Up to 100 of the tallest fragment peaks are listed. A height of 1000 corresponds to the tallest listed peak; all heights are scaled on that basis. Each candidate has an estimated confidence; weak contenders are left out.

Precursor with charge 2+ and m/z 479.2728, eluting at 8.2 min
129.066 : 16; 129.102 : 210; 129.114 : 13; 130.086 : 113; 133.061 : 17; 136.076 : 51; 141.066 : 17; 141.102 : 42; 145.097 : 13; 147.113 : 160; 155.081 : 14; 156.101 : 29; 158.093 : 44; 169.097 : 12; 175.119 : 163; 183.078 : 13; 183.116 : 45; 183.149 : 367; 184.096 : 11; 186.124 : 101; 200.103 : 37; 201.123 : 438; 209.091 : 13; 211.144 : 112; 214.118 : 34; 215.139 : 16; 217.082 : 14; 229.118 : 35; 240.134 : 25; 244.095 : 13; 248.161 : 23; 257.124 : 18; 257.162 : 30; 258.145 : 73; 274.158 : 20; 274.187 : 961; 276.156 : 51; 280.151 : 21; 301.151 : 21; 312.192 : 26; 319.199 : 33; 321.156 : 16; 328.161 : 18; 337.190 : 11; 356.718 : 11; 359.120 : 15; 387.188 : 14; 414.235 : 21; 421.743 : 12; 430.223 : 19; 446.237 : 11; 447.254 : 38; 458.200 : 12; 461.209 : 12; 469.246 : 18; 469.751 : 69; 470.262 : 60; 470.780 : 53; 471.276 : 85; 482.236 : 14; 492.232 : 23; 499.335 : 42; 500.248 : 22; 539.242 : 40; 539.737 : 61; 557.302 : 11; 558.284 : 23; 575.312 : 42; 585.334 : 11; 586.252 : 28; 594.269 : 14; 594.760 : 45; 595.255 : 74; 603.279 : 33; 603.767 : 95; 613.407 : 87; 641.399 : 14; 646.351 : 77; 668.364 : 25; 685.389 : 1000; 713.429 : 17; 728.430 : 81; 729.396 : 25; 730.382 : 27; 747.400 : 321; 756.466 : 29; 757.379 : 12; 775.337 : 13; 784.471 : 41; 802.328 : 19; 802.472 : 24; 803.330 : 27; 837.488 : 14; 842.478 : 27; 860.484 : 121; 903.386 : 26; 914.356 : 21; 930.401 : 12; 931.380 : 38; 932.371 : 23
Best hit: PLTAQQATK
Confidence: 99%
Mods: none
Formula: C41H72N12O14
Monoisotopic mass: 956.5291 Da
Backbone bonds with an ion: 8 of 8
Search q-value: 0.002
Neutral mass: 956.531 Da
Order not fixed by the main ion series: none
Peak labels:
m/z 129.102: y1-H2O
m/z 130.086: y1-NH3
m/z 147.113: y1
m/z 183.149: a2
m/z 211.144: b2
m/z 248.161: y2
m/z 301.151: internal TAQ
m/z 312.192: b3
m/z 319.199: y3
m/z 328.161: internal AQQ
m/z 414.235: internal LTAQ
m/z 421.743: y8-H2O++
m/z 447.254: y4
m/z 470.262: parent-H2O++
m/z 557.302: y5-H2O
m/z 558.284: y5-NH3
m/z 575.312: y5
m/z 646.351: y6
m/z 729.396: y7-H2O
m/z 747.400: y7
m/z 842.478: y8-H2O
m/z 860.484: y8

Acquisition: Single run from the rat cardiomyoblast cell line H9c2, labelled GA. Peptides were generated by digestion with trypsin. The fragments were produced by HCD.